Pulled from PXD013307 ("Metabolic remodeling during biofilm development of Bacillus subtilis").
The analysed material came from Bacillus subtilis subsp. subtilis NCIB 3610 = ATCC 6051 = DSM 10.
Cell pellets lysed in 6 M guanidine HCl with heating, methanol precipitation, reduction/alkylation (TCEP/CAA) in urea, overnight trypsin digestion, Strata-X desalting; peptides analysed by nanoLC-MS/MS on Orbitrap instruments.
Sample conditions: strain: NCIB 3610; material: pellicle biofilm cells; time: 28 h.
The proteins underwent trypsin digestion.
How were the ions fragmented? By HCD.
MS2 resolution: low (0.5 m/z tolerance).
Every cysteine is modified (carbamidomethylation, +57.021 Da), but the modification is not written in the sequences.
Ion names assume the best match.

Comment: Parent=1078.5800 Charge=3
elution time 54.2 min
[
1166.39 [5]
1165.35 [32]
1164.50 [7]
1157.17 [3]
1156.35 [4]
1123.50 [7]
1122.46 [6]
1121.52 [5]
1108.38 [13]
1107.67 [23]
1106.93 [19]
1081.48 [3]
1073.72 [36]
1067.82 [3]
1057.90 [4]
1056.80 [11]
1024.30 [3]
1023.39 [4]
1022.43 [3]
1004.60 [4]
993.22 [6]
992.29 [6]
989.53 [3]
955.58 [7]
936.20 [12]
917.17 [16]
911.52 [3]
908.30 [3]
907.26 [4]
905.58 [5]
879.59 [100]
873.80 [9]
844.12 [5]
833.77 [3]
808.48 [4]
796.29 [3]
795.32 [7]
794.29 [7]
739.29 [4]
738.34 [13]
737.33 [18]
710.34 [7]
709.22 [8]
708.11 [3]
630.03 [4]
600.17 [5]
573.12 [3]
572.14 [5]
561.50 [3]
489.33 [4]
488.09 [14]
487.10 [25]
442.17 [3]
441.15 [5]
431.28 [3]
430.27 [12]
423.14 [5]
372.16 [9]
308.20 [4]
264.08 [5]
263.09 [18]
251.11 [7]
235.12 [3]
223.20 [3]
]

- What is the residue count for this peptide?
  Peptide length = 29 residues.

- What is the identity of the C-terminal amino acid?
  Arginine, i.e. R.

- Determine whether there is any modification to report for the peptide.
  Yes, it has cyclisation to pyroglutamate on the N-terminus.

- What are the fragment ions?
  {"430.27": "y4", "1121.52": "y10", "1106.93": "y20 2+", "372.16": "b3 +(pyro)-QIF", "487.10": "b4 +D", "737.33": "b6 +IH", "794.29": "b7 +G", "1022.43": "b9 +LD", "1123.50": "b10 +T", "431.28": "y4 isotope"}

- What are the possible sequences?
  (pyro)-QIFDIHGLDTQIIAASIRHPQHVTEAALR (confidence 99%)

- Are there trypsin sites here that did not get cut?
  1 left uncut: after R18.

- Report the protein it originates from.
  Transaldolase (tal, P19669), residues 150 to 178.

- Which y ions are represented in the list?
  y4, y10 and y20.

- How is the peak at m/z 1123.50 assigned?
  The identity of the m/z 1123.50 peak is b10: the first 10 residues (QIFDIHGLDT), charge 1+.